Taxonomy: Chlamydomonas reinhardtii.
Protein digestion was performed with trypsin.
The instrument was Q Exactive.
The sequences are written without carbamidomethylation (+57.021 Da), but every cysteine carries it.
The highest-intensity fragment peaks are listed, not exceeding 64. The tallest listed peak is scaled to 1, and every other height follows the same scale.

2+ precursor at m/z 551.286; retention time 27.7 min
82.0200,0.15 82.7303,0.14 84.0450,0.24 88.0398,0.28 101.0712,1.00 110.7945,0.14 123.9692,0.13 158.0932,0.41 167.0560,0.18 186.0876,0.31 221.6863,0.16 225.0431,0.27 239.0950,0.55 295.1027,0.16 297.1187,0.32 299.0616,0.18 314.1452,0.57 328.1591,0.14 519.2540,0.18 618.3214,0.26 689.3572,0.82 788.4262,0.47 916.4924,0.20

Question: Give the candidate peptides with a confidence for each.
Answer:
1. NAQVAVEQSR [99%]

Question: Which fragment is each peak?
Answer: 101.0712 is Imm-Q, 689.3572 is y6, 314.1452 is b3, 788.4262 is y7, 158.0932 is a2, 297.1187 is b3-NH3, 186.0876 is b2, 618.3214 is y5, 84.0450 is Imm-E-H2O, 916.4924 is y8, 519.2540 is y4